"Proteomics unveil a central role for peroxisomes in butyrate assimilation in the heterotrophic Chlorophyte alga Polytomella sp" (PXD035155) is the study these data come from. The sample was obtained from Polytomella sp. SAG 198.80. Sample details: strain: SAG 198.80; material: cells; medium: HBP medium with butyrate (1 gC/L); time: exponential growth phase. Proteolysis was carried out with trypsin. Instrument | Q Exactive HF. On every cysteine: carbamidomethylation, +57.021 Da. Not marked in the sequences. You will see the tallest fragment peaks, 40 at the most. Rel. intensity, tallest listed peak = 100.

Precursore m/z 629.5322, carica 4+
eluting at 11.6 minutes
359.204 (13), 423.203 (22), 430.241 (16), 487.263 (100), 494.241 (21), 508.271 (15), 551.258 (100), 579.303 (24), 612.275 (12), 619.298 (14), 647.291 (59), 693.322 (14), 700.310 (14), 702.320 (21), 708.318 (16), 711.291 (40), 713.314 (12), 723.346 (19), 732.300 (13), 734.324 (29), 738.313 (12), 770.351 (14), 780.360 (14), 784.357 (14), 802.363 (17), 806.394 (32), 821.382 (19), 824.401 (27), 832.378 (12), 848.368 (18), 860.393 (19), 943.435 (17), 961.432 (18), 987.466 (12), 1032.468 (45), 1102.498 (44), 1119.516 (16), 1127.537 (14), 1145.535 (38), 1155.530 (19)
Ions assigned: 423.203: y3, 494.241: y4, 551.258: y5, 711.291: y6, 508.271: b4, 579.303: b5, 723.346: b7, 824.401: b8, 987.466: b9, 1102.498: b10, 802.363: b15++, 359.204: y3-CH4SO, 430.241: y4-CH4SO, 487.263: y5-CH4SO, 647.291: y6-CH4SO, 734.324: y7-CH4SO, 848.368: y9-CH4SO, 806.394: b8-H2O
Candidate sequences:
- LAWHASGTYDKNTGTGGSCGATM[+15.9949]R (probable, 90%)
Mods: oxidation on M23
Calculated mass: 2514.1016 Da
Precursor mass error: -0.8 ppm
Bond coverage: 11 of 23
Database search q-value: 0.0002
Precursor neutral mass: 2514.100 Da